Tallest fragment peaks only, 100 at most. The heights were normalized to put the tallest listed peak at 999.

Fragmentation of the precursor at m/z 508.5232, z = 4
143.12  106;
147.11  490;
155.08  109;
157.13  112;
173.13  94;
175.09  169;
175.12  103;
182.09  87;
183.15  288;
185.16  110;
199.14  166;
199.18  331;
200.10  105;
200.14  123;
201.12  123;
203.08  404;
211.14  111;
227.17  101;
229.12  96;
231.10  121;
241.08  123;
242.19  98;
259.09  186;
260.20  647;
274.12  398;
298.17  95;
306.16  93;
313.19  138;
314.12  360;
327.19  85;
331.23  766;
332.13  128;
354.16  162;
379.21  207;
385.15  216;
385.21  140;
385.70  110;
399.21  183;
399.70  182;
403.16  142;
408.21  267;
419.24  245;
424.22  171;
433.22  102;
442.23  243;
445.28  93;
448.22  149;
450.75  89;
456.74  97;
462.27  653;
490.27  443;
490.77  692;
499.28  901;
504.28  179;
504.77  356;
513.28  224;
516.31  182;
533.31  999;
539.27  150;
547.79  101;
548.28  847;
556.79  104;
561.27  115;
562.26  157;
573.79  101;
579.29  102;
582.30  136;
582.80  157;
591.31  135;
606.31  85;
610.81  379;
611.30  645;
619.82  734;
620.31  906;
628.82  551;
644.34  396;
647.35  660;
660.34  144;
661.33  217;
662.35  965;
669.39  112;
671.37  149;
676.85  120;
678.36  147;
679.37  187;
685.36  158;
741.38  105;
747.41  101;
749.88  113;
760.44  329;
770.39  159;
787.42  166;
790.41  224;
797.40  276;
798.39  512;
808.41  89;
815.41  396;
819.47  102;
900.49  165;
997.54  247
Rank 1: QALHEVHPISSGLEAMALK (confidence 99%)
PTMs: none
Monoisotopic mass: 2030.0619 Da
Intensity explained: 61%
Cleavages seen: 15 of 18
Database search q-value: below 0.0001
Source protein: E3 ubiquitin-protein ligase CBL (CBL, P22681)
Position in protein: 207-225
Taxon: Homo sapiens
Observed mass: 2030.064 Da
Marked peaks: 147.11 = y1+; 173.13 = int(IS-CO); 175.09 = int(AM-CO); 182.09 = b2-H2O+; 183.15 = int(PI-CO); 200.10 = b2+; 201.12 = int(IS); 203.08 = int(AM); 211.14 = int(PI); 229.12 = int(EV); 242.19 = y2-H2O+; 260.20 = y2+; 274.12 = int(AMA); 298.17 = int(PIS); 313.19 = b3+; 314.12 = int(EAM-H2O); 331.23 = y3+; 332.13 = int(EAM); 385.21 = int(PISS); 399.21 = b7-H2O++; 399.70 = b7-NH3++; 403.16 = int(EAMA); 408.21 = b7++; 433.22 = b4-NH3+; 442.23 = int(PISSG); 448.22 = b8-NH3++; 456.74 = b8++; 462.27 = y4+; 504.77 = b9-NH3++; 513.28 = b9++; 533.31 = y5+; 547.79 = b10-H2O++; 548.28 = b10-NH3++; 556.79 = b10++; 561.27 = b5-H2O+; 562.26 = b5-NH3+; 579.29 = b5+; 619.82 = b12-H2O++; 620.31 = b12-NH3++; 628.82 = b12++; 644.34 = y6-H2O+; 660.34 = b6-H2O+; 661.33 = b6-NH3+; 662.35 = y6+; 676.85 = b13-NH3++; 678.36 = b6+; 685.36 = b13++; 741.38 = b14-NH3++; 749.88 = b14++; 787.42 = a7+; 797.40 = b7-H2O+; 798.39 = b7-NH3+; 815.41 = b7+

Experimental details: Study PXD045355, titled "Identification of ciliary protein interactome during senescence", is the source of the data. The material is from Homo sapiens. The study asks how the ciliary protein FBF1 moves from the ciliary base to the nucleus during senescence in stressed renal epithelial cells. BirA-based proximity labelling with FBF1 as bait (compared with BirA alone) was done in unirradiated cells and 10 days after ionizing radiation. APEX2 proximity labelling with CENEXIN1 (ODF2) as bait (compared with APEX2 alone) identified further interactors. Sample conditions: strain: RPTEC/TERT1; material: renal proximal tubular epithelial cells; genotype: APEX2 only; extract: streptavidin enrichment of biotinylated proteins. Digestion of the proteins employed trypsin. Acquisition was done on Q Exactive.